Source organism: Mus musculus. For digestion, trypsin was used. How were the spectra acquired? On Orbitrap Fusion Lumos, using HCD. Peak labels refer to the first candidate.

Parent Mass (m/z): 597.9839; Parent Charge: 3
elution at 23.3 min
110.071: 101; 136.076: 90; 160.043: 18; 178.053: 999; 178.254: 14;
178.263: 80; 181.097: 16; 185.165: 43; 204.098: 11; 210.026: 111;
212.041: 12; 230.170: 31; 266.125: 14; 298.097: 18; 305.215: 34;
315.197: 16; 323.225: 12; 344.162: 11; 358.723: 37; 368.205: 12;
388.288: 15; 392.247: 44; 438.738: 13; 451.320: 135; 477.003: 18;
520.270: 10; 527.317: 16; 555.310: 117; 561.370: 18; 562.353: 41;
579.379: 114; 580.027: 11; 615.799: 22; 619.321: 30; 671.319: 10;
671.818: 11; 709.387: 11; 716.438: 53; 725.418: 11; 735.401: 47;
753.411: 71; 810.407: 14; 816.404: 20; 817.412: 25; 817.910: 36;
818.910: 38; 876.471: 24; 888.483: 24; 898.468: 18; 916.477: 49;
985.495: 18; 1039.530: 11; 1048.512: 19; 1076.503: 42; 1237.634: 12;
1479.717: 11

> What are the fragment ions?
y1 +K[TMTpro] 451.320
y2 +Q 579.379
y3 +H 716.438
y3++ 358.723
y4 +C[Carbamidomethyl] 876.471
y4++ 438.738
y5 +Y 1039.530
y5++ 520.270
y7 +PT 1237.634
y7++ 619.321
b1 +[TMTpro]-S 392.247
b2 +Y 555.310
b4 +PT 753.411
b5 +Y 916.477
b6 +C[Carbamidomethyl] 1076.503
b8++ +HQ 671.319
y2-H2O 561.370
y2-NH3 562.353
b4-H2O 735.401
b5-H2O 898.468
a2 527.317
a4 725.418
a5 888.483
a6 1048.512
imm H 110.071
imm Y 136.076
cleaved tag 305.215
b8++ isotope 671.818

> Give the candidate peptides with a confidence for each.
[TMTpro]-SYPTYC[Carbamidomethyl]HQK[TMTpro]
P(correct): 99%

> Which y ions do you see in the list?
y1, y2, y3, y4, y5 and y7.

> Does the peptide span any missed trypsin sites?
It has none.

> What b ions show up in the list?
b1, b2, b4, b5, b6 and b8.